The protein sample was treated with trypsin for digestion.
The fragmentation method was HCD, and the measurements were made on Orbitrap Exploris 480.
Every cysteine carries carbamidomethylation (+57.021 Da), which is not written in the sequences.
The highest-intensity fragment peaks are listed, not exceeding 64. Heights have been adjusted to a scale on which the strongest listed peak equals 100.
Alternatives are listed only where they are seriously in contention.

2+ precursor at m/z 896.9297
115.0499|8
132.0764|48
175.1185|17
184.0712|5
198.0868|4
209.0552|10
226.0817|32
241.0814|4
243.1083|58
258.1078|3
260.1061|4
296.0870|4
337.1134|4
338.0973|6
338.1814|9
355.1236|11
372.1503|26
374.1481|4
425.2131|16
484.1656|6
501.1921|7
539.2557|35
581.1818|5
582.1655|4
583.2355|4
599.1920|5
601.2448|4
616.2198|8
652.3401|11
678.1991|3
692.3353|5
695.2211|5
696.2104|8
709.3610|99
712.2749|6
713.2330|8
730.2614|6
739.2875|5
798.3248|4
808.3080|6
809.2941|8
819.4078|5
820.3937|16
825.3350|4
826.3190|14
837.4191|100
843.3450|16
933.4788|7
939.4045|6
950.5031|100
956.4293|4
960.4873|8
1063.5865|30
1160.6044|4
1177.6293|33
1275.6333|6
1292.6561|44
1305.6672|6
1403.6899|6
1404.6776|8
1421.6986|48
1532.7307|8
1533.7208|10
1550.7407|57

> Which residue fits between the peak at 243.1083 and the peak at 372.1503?
The separation is 129.0420, consistent with glutamate (E) at residue mass 129.0426.

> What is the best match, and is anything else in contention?
1. NQEEDNLLQGLNSYR: firm, 99%

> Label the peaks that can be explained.
- y1, 175.1185
- b2-NH3, 226.0817
- b2, 243.1083
- int. QE, 258.1078
- y2, 338.1814
- b3-NH3, 355.1236
- b3, 372.1503
- y3, 425.2131
- b4-NH3, 484.1656
- b4, 501.1921
- y4, 539.2557
- b5-NH3, 599.1920
- b5, 616.2198
- y5, 652.3401
- y6-NH3, 692.3353
- y6, 709.3610
- b6-NH3, 713.2330
- b6, 730.2614
- y7-H2O, 819.4078
- y7-NH3, 820.3937
- b7-H2O, 825.3350
- b7-NH3, 826.3190
- y7, 837.4191
- b7, 843.3450
- y8-NH3, 933.4788
- b8-NH3, 939.4045
- y8, 950.5031
- b8, 956.4293
- y9, 1063.5865
- y10-NH3, 1160.6044
- y10, 1177.6293
- y11-NH3, 1275.6333
- y11, 1292.6561
- y12-H2O, 1403.6899
- y12-NH3, 1404.6776
- y12, 1421.6986
- y13-H2O, 1532.7307
- y13-NH3, 1533.7208
- y13, 1550.7407